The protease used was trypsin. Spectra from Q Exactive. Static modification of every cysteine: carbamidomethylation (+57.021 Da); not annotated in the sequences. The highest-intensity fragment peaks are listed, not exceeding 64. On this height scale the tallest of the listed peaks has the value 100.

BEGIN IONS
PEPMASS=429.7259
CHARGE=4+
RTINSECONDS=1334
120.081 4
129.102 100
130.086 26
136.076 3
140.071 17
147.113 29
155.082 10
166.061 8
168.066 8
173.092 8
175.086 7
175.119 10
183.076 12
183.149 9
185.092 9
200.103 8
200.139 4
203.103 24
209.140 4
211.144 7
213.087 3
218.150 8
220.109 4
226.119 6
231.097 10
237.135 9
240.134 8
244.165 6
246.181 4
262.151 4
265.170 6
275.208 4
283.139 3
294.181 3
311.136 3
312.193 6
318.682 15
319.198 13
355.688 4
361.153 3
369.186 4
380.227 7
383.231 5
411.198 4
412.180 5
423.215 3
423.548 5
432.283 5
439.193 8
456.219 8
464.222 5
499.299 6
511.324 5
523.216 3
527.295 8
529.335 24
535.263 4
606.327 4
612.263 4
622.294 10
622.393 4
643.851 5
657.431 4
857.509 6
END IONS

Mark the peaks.
147.113 is y1; 218.150 is y2; 319.198 is y3; 432.283 is y4; 529.335 is y5; 265.170 is y5++; 657.431 is y6; 857.509 is y8; 643.851 is y12++; 231.097 is b2; 129.102 is y1-H2O; 130.086 is y1-NH3; 200.139 is y2-H2O; 511.324 is y5-H2O; 213.087 is b2-H2O; 412.180 is b4-H2O; 203.103 is a2; 294.181 is int PLT-H2O; 312.193 is int PLT; 383.231 is int PLTA

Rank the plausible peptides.
TEAQGDKEAEKPLTAK, 0.99